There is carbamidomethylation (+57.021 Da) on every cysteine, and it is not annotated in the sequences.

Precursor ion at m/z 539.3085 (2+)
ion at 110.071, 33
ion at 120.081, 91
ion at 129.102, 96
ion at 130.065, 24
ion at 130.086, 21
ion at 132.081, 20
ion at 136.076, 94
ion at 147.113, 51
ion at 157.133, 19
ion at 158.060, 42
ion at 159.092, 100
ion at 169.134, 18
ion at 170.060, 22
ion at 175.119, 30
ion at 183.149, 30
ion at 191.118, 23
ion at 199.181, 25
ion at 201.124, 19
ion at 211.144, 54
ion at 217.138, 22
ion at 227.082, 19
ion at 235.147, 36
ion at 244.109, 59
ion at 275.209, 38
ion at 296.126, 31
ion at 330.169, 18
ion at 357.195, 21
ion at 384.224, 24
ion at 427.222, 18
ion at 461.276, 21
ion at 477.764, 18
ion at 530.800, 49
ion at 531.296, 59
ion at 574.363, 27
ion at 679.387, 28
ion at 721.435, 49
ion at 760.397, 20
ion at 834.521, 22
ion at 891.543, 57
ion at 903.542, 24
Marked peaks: 120.081 = immonium F, 129.102 = y1-H2O, 130.086 = y1-NH3, 147.113 = y1, 159.092 = immonium W, 244.109 = b2, 275.209 = y2, 357.195 = b3, 461.276 = y4, 530.800 = precursor-NH3^2+, 574.363 = y5, 721.435 = y6, 834.521 = y7, 891.543 = y8
Plausible peptides:
1. WGLFIADKK (confident, 99%)
Modified residues: none | Elemental formula: C53H80N12O12 | Precursor error: +0.5 ppm | Matched intensity: 48% | Bonds covered: 7 of 8 | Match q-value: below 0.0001 | Precursor neutral mass: 1076.602 Da | Stretches of unproven order: A6-D7

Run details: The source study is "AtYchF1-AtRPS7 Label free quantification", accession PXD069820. Sample organism: Arabidopsis thaliana. Label-free proteomics of Arabidopsis seedlings overexpressing AtYchF1 or AtRPS7 in their respective knockdown mutant backgrounds. Lines expressing interaction-deficient mutant forms are included to assess the functional significance of the YchF1–RPS7 interaction, with Columbia wild type as a control. Experimental condition: material: whole seedlings; time: 11 days old. Cleaved with trypsin. Run on Orbitrap Fusion Lumos, fragmented with HCD.